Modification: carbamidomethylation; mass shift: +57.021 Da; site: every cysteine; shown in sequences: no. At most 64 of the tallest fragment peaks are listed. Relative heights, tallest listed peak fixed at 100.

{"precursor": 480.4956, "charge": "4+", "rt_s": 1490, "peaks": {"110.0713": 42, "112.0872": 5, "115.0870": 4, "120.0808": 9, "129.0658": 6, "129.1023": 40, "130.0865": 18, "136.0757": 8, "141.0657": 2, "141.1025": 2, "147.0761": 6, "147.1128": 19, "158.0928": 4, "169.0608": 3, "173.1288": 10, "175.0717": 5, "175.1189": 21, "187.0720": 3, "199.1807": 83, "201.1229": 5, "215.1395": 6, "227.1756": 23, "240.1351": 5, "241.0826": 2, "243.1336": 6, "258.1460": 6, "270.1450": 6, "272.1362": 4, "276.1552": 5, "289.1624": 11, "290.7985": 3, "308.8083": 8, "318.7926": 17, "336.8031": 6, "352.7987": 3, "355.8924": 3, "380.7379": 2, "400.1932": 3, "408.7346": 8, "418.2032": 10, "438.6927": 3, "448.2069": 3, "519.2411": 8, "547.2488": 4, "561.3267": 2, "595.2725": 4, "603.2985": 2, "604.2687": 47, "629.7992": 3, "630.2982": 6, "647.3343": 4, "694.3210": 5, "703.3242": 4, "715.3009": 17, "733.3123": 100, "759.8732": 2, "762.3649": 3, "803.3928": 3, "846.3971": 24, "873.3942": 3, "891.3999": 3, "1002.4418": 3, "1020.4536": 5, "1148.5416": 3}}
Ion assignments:
147.1128: y1
276.1552: y2
519.2411: y5
647.3343: y6
762.3649: y7
891.3999: y8
1020.4536: y9
1148.5416: y10
703.3242: y12 2+
759.8732: y13 2+
803.3928: y14 2+
227.1756: b2
129.1023: y1-H2O
130.0865: y1-NH3
258.1460: y2-H2O
873.3942: y8-H2O
1002.4418: y9-H2O
629.7992: y11-H2O 2+
694.3210: y12-H2O 2+
199.1807: a2
Interpretation: IISSIEQKEEN[Deamidated]KGGEEK [99%]
Mods: deamidation on N11 | Theoretical neutral mass: 1917.9531 Da | Explained intensity: 35% | Bonds covered: 12 of 16 | Observed mass: 1917.953 Da

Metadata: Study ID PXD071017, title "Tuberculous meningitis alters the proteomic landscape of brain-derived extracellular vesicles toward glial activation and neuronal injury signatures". Sampled organism(s): Oryctolagus cuniculus. Conditions of this sample: material: brain-derived extracellular vesicles. Digest: trypsin. MS/MS acquired on Orbitrap Exploris 240.